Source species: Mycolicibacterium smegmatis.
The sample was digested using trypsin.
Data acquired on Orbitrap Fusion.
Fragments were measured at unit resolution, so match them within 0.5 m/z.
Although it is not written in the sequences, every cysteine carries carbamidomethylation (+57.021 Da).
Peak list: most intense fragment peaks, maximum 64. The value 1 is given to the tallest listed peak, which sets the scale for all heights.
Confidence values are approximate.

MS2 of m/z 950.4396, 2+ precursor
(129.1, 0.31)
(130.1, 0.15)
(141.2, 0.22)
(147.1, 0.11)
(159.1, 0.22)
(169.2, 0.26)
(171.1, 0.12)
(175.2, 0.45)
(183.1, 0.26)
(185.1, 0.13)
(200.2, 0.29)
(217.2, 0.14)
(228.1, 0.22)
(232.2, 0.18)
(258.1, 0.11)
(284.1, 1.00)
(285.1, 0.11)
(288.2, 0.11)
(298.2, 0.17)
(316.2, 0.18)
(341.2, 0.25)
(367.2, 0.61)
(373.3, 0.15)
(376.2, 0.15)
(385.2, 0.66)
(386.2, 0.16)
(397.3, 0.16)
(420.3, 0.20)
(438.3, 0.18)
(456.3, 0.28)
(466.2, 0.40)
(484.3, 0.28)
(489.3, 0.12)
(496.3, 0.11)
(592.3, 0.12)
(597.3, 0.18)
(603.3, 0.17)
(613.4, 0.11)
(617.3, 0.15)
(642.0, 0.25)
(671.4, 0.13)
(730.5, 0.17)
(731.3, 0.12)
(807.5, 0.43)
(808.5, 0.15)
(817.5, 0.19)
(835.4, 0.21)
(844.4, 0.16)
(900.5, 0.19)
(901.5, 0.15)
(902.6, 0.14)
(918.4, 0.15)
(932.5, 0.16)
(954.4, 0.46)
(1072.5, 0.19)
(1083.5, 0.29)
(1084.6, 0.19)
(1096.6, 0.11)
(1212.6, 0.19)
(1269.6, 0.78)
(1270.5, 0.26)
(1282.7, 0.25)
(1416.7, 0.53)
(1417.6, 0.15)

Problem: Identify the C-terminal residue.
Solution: R (arginine).

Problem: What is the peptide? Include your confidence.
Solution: {"PADTVFGEEFGGTTASTGR": "secure"}

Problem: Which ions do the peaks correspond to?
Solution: 175.2: y1, 232.2: y2, 420.3: y4, 592.3: y6, 807.5: y9, 954.4: y10, 1083.5: y11, 1212.6: y12, 1269.6: y13, 1416.7: y14, 169.2: b2, 284.1: b3, 385.2: b4, 484.3: b5, 817.5: b8, 316.2: y3-NH3, 367.2: b4-H2O, 466.2: b5-H2O, 613.4: b6-H2O, 141.2: a2, 456.3: a5, 603.3: a6, 918.4: a9, 386.2: b4 13C, 808.5: y9 13C, 1084.6: y11 13C, 1270.5: y13 13C, 1417.6: y14 13C

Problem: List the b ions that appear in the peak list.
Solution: b2, b3, b4, b5 and b8.

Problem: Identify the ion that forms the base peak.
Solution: The m/z 284.1 peak is b3, meaning the first 3 residues (PAD), charge 1+.